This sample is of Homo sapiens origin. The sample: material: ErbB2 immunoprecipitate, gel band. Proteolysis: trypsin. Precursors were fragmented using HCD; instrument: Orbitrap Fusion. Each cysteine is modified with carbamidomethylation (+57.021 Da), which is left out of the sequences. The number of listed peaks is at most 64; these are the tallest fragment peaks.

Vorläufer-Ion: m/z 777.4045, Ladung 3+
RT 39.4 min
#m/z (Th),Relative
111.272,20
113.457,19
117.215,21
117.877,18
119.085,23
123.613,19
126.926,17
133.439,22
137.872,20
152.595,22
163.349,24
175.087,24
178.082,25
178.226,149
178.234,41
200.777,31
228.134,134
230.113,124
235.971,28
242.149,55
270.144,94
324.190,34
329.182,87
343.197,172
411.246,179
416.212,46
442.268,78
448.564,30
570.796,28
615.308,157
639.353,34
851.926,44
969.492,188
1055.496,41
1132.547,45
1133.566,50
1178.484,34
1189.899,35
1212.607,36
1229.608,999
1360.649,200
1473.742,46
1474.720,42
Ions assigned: int(VQ) = 228.134 | int(TQ) = 230.113 | int(QL) = 242.149 | b3-H2O = 270.144 | int(TVQ) = 329.182 | int(TQL) = 343.197 | y3 = 411.246 | b4 = 416.212 | int(TVQL) = 442.268 | y10²⁺ = 615.308 | y5 = 639.353 | y14²⁺ = 851.926 | y8 = 969.492 | y9 = 1132.547 | y10 = 1229.608 | y11 = 1360.649 | y12 = 1473.742
Likeliest peptide: STVQLVTQLMPYGCLLDHVR
Confidence: 0.90
Alternative assignments: none close
Modifications: only the fixed ones | Formula: C102H168N28O30S2 | Calculated mass: 2329.1923 Da | Error: -0.3 ppm | Bonds covered: 9 of 19 | From protein: Receptor tyrosine-protein kinase erbB-2 (ERBB2, P04626) | Residues: 792-811 | Measured neutral mass: 2329.192 Da | Specificity: one end was not made by the enzyme